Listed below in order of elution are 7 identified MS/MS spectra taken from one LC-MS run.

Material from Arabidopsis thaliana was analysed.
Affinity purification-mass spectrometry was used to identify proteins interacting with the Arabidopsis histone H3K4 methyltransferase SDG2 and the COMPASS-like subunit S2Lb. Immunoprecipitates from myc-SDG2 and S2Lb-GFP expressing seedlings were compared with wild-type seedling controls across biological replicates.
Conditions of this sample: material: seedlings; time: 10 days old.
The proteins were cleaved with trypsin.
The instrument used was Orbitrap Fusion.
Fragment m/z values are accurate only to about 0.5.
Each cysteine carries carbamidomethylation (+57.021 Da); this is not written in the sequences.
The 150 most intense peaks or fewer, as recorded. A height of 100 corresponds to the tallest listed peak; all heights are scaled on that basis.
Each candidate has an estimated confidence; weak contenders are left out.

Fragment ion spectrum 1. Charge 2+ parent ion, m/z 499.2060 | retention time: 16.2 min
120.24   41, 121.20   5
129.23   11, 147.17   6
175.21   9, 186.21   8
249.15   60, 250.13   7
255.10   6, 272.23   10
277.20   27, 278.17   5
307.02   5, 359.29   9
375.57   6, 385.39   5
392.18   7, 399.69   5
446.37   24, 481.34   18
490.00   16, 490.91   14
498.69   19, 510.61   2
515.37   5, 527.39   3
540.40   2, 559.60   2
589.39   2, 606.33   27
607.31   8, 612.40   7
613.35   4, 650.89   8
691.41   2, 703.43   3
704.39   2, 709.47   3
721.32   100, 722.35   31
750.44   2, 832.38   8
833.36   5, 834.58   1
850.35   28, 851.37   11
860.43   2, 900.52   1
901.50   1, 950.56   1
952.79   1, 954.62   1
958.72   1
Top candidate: FEDCSSPR, confident
Elemental formula: C40H60N12O16S
Precursor mass error: +0.4 ppm
Stretches of unproven order: none
Annotation: y1+ (175.21); a2+ (249.15); y2+ (272.23); b2+ (277.20); y3+ (359.29); b3+ (392.18); y4+ (446.37); y5-NH3+ (589.39); y5+ (606.33); y5+ isotope (607.31); y6-H2O+ (703.43); y6+ (721.32); y6+ isotope (722.35); y7-H2O+ (832.38); y7+ (850.35); y7+ isotope (851.37)

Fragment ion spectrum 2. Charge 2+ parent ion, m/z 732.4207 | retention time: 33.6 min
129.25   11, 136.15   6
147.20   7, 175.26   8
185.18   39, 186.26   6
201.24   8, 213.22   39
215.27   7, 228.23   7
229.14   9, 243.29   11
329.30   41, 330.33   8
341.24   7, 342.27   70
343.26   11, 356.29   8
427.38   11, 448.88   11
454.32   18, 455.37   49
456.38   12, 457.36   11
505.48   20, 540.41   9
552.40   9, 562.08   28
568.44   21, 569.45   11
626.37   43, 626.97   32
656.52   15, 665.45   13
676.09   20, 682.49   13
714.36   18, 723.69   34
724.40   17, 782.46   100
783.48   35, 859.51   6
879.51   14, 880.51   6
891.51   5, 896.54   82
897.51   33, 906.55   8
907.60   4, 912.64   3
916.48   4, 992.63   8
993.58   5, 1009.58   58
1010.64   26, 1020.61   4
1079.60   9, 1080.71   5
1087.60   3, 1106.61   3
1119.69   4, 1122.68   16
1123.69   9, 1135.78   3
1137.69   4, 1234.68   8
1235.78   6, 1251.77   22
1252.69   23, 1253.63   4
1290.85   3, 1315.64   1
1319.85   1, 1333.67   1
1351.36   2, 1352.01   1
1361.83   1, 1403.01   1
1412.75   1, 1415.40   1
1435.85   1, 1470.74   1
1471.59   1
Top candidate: LVEILNPNNKPGR, confident
Elemental formula: C64H110N20O19
Precursor mass error: +0.8 ppm
Stretches of unproven order: P7-N9, P11-G12
Annotation: y1+ (175.26); a2+ (185.18); b2+ (213.22); y2-NH3+ (215.27); y3+ (329.30); b3+ (342.27); a4+ (427.38); y8++ (448.88); b4+ (455.37); b4+ isotope (456.38); y4+ (457.36); y9++ (505.48); a5+ (540.41); y10++ (562.08); b5+ (568.44); y11++ (626.37); b6-NH3+ (665.45); y12++ (676.09); b6+ (682.49); precursor-H2O++ (723.69); y7+ (782.46); y7+ isotope (783.48); y8-NH3+ (879.51); y8-NH3+ isotope (880.51); y8+ (896.54); y8+ isotope (897.51); y9-NH3+ (992.63); y9-NH3+ isotope (993.58); y9+ (1009.58); y9+ isotope (1010.64); y10+ (1122.68); y10+ isotope (1123.69); b10+ (1135.78); y11-NH3+ (1234.68); y11-NH3+ isotope (1235.78); y11+ (1251.77)

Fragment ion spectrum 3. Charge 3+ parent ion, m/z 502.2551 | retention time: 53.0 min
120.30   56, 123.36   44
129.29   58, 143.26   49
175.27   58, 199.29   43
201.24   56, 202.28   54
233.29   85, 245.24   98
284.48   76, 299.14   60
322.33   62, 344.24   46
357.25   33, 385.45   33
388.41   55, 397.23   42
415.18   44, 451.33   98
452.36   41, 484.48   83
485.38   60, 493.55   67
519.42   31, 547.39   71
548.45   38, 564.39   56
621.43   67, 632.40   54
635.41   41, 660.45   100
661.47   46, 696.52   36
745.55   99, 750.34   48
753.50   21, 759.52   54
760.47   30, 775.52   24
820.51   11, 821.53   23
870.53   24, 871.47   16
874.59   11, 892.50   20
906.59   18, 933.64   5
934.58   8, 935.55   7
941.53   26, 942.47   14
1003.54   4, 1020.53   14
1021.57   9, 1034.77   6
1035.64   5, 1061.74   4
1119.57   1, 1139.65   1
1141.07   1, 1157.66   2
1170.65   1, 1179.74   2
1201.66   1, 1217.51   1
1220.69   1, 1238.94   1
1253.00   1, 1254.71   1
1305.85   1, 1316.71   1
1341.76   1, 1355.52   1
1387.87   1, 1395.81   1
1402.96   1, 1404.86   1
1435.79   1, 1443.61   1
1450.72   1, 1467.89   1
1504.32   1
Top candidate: LSFHQAADAIEFR, confident
Elemental formula: C68H101N19O20
Precursor mass error: -2.4 ppm
Stretches of unproven order: none
Annotation: imm(F) (120.30); y1+ (175.27); b2+ (201.24); y2+ (322.33); y3+ (451.33); y3+ isotope (452.36); y4+ (564.39); y5+ (635.41); y12++ (696.52); y6+ (750.34); y7+ (821.53); b8+ (870.53); b8+ isotope (871.47); y8-H2O+ (874.59); y8+ (892.50); b9+ (941.53); b9+ isotope (942.47); y9-NH3+ (1003.54); y9+ (1020.53); y9+ isotope (1021.57); y10+ (1157.66)

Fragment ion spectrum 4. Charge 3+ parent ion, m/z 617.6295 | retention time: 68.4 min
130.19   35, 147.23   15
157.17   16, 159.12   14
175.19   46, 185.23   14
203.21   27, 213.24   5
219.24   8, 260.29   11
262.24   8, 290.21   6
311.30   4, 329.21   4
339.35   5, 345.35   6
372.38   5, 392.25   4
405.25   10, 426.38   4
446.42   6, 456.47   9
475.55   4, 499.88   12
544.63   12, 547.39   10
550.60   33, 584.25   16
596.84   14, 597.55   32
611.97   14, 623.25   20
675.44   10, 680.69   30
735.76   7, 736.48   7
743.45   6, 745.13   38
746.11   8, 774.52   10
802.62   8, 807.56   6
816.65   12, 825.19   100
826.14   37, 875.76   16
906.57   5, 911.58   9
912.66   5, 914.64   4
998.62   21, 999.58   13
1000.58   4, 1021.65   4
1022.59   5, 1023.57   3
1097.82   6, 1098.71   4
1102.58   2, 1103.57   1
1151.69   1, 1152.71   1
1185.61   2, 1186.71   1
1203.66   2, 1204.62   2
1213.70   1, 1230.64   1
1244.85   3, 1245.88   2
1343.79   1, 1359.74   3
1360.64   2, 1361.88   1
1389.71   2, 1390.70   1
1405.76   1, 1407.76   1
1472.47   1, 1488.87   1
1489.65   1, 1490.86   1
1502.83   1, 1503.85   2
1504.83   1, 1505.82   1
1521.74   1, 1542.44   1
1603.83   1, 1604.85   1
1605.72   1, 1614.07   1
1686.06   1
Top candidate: TTCEDFVSHVQTWLK, confident
Elemental formula: C82H123N21O26S
Precursor mass error: -0.1 ppm
Stretches of unproven order: none
Annotation: y1-NH3+ (130.19); y1+ (147.23); imm(W) (159.12); a2+ (175.19); b2-H2O+ (185.23); b2+ (203.21); y2+ (260.29); b3-H2O+ (345.35); y3+ (446.42); y7++ (456.47); y8++ (499.88); y4+ (547.39); y13+++ (550.60); y14+++ (584.25); precursor-H2O+++ (611.97); y10++ (623.25); y5+ (675.44); y11++ (680.69); y12++ (745.13); y6+ (774.52); y13++ (825.19); y14++ (875.76); y7+ (911.58); y7+ isotope (912.66); y8+ (998.62); y8+ isotope (999.58); y9+ (1097.82); y9+ isotope (1098.71); y10+ (1244.85); y10+ isotope (1245.88); y11+ (1359.74); y11+ isotope (1360.64); b12+ (1405.76); y12+ (1488.87)

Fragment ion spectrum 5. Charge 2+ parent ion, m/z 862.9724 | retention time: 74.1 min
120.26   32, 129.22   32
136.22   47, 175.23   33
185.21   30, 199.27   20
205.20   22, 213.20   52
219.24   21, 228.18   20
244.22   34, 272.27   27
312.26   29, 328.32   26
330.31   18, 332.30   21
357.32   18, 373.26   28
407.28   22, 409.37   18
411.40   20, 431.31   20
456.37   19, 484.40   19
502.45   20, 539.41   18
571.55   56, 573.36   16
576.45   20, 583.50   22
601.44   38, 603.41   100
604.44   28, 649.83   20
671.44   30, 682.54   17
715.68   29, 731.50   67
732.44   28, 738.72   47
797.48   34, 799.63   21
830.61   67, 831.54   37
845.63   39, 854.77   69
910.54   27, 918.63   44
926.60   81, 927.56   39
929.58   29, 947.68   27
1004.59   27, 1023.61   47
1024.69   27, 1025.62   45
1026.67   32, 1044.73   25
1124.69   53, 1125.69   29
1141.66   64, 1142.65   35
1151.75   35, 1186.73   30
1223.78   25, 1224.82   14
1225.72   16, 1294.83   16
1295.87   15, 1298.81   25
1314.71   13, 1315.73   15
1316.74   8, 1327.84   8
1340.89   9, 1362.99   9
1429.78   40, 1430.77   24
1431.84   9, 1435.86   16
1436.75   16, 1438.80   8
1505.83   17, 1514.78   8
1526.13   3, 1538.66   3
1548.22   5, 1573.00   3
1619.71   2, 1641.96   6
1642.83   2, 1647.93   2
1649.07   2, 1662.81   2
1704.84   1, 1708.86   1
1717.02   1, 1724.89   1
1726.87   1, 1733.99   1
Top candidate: SMLVAVVVPNPETVNR, confident
Elemental formula: C75H129N21O23S
Precursor mass error: +0.7 ppm
Stretches of unproven order: S1-M2, P9-N15
Annotation: y1+ (175.23); b2+ (219.24); y2-NH3+ (272.27); b3+ (332.30); b4+ (431.31); b5-H2O+ (484.40); b5+ (502.45); a6+ (573.36); b6-H2O+ (583.50); b6+ (601.44); b7-H2O+ (682.54); b8+ (799.63); y8+ (926.60); y8+ isotope (927.56); y9+ (1025.62); y9+ isotope (1026.67); y10+ (1124.69); y10+ isotope (1125.69); y11+ (1223.78); y11+ isotope (1224.82); y12+ (1294.83); y12+ isotope (1295.87)

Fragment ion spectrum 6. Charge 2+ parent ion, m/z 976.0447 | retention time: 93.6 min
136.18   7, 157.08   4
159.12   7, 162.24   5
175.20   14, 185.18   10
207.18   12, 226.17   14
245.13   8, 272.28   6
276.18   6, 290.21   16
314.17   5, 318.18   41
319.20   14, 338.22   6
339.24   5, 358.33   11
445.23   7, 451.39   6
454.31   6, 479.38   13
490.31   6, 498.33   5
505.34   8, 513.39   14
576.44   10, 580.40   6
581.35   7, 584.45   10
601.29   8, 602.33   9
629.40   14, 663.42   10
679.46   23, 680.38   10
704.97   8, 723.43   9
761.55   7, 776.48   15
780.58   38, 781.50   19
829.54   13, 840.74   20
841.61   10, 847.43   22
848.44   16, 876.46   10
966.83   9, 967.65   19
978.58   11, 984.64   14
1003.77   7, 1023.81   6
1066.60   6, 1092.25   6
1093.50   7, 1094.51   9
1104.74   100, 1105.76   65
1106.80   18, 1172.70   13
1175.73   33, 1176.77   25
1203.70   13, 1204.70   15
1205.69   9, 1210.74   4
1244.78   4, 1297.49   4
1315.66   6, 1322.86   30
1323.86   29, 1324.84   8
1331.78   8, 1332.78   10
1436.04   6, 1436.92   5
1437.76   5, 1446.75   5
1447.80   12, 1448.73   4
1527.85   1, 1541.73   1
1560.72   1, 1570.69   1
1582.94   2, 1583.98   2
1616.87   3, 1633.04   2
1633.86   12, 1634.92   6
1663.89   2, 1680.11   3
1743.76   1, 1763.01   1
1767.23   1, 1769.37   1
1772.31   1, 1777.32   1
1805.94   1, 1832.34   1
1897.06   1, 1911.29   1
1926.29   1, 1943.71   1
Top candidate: SPSPFLFAPQVPVAPLQR, confident
Elemental formula: C93H143N23O23
Precursor mass error: +1.1 ppm
Stretches of unproven order: S1-P2, P4-F5, P9-V11, P12-V13, P15-Q17
Annotation: y1+ (175.20); b2+ (185.18); b3+ (272.28); b5-H2O+ (498.33); y4+ (513.39); y5+ (584.45); b6+ (629.40); b7+ (776.48); y7+ (780.58); y7+ isotope (781.50); b8-H2O+ (829.54); y15++ (840.74); b8+ (847.43); y10+ (1104.74); y10+ isotope (1105.76); y11+ (1175.73); y11+ isotope (1176.77); y12+ (1322.86); y12+ isotope (1323.86); y13+ (1436.04); y13+ isotope (1436.92); y15+ (1680.11)

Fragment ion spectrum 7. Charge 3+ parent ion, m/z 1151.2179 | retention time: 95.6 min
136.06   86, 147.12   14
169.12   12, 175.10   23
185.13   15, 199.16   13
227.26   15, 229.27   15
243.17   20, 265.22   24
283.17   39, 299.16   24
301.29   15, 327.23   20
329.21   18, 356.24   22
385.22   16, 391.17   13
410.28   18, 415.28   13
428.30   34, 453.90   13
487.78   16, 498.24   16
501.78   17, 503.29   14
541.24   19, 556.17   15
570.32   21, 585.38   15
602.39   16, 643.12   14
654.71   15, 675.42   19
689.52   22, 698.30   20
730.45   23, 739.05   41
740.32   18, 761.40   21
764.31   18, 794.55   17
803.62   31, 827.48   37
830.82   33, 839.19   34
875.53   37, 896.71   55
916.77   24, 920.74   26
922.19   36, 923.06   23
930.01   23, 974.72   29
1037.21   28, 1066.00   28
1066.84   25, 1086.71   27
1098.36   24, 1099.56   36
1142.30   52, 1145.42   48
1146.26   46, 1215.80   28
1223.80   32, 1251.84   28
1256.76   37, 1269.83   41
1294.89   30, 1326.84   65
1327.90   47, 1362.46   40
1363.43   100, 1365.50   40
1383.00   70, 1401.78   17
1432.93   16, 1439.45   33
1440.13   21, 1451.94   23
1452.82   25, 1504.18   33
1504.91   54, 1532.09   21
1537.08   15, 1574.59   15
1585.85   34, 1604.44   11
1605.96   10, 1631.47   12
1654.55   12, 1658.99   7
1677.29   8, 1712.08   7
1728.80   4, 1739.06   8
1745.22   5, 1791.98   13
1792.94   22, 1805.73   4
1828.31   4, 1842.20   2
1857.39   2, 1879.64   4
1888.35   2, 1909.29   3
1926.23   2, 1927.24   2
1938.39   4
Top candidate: VNDLGFDRPEAYVEADPYKPGPGYLLEYYT, probable
Elemental formula: C161H227N35O50
Precursor mass error: +0.7 ppm
Stretches of unproven order: N2-D3, L4-D7, R8-Y12, P17-L25, Y29-T30
Annotation: imm(Y) (136.06); y2+ (283.17); a3+ (301.29); b3+ (329.21); b12++ (689.52); b13++ (739.05); b7+ (761.40); b14++ (803.62); b15++ (839.19); b16++ (896.71); b25+++ (922.19); precursor-H2O+++ (1145.42); b25++ (1383.00); b26++ (1439.45); b27++ (1504.18); y29++ (1677.29); b16+ (1791.98)